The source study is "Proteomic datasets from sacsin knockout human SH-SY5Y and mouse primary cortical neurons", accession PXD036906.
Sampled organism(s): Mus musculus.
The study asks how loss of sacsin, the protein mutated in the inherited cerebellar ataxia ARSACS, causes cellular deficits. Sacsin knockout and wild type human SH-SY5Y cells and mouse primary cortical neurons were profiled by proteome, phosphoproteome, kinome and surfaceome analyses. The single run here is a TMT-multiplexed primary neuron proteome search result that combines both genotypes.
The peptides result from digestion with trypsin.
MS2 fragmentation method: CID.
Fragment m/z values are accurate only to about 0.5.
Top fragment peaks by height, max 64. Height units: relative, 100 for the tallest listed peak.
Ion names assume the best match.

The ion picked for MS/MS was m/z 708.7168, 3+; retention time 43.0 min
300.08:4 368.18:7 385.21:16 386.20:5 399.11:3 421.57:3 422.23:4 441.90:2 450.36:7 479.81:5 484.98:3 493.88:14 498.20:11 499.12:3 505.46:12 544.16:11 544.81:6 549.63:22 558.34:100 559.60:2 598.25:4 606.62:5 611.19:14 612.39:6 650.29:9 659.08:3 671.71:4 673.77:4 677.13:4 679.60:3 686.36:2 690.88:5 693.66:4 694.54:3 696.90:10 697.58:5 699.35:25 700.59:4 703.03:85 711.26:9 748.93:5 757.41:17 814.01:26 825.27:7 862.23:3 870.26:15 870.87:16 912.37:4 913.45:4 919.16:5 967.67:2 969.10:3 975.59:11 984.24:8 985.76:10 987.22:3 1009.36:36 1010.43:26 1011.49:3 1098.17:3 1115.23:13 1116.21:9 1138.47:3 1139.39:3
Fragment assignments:
- 385.21: y3 +PLR
- 498.20: y4 +I
- 611.19: y5 +I
- 912.37: y8 +SDV
- 1009.36: y9 +P
- 505.46: y9^2+
- 1138.47: y10 +E
- 493.88: b8^2+
- 1115.23: b9 +E
- 558.34: b9^2+
- 606.62: b10^2+ +P
- 650.29: b11^2+ +S
- 757.41: b13^2+ +DV
- 814.01: b14^2+ +I
- 870.87: b15^2+ +I
- 975.59: b17^2+ +PL
- 711.26: b5-NH3
- 549.63: b9-NH3^2+ or b9-H2O^2+
- 499.12: y4 M+1
- 612.39: y5 M+1
- 1010.43: y9 M+1
- 1116.21: b9 M+1
- 1139.39: y10 M+1
Top hit: [TMT6plex]-RGGNNNGSEPSDVIIPLR - very high, 99%
Chemical formula: C86[13C]4H151N28[15N]O30; Monoisotopic mass: 2123.1286 Da; Mass error: -0.0 ppm; Explained intensity: 56%; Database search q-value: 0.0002; Precursor neutral mass: 2123.129 Da; Order taken from the database: R1-S8, D12-V13, P16-L17